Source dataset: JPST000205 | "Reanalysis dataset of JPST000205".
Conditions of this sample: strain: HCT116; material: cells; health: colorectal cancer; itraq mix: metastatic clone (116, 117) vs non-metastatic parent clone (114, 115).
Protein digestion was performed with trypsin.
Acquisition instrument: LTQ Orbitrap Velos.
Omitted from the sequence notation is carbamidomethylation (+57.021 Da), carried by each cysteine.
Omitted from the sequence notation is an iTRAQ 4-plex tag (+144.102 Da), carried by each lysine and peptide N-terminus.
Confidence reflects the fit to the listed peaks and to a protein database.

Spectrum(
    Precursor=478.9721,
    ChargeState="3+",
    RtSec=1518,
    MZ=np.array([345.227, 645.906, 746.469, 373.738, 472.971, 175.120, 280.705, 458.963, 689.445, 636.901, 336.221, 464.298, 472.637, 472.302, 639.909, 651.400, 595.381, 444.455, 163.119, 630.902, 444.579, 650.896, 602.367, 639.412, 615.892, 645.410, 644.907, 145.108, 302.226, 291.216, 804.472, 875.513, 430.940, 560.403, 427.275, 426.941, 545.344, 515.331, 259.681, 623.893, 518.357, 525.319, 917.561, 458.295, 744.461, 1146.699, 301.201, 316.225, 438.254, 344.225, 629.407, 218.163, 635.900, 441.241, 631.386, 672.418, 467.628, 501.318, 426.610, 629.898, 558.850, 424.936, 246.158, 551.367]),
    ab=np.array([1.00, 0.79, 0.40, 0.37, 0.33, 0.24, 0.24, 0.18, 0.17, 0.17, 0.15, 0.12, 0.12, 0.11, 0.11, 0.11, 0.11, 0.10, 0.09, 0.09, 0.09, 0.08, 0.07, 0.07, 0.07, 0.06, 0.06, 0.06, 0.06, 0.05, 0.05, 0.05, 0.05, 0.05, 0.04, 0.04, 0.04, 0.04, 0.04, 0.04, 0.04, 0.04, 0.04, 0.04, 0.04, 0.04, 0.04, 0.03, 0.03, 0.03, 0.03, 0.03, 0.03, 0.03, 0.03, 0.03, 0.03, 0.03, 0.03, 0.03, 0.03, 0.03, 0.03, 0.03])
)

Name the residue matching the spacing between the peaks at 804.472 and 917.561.
Observed difference: 113.089. Matching residue: leucine or isoleucine (L/I). Residue mass: 113.084.

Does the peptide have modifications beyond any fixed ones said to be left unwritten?
None to report.

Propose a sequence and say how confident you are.
TKLDELKR, probability 0.99

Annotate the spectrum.
145.108 (whole tag), 175.120 (y1), 218.163 (a1), 246.158 (b1), 259.681 (b2^2), 280.705 (y3^2), 316.225 (b3^2), 336.221 (y4-H2O^2), 345.227 (y4^2), 373.738 (b4^2), 472.971 (precursor-H2O^3), 501.318 (internal KLD), 515.331 (internal ELK), 518.357 (b2), 560.403 (y3), 595.381 (y7^2), 630.902 (b7^2), 672.418 (y4-NH3), 689.445 (y4), 746.469 (b4), 804.472 (y5), 875.513 (b5), 917.561 (y6)

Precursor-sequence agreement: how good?
Using the theoretical m/z of 478.9717, one obtains an error of +0.9 ppm.

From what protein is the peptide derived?
Nucleobindin-1 (NUCB1, Q02818), residues 98 to 105; the same sequence is also encoded elsewhere (other genes: 1).

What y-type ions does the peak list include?
y1, y3, y4, y5, y6 and y7.

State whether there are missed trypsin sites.
Number missed: 2, directly after K2 and K7.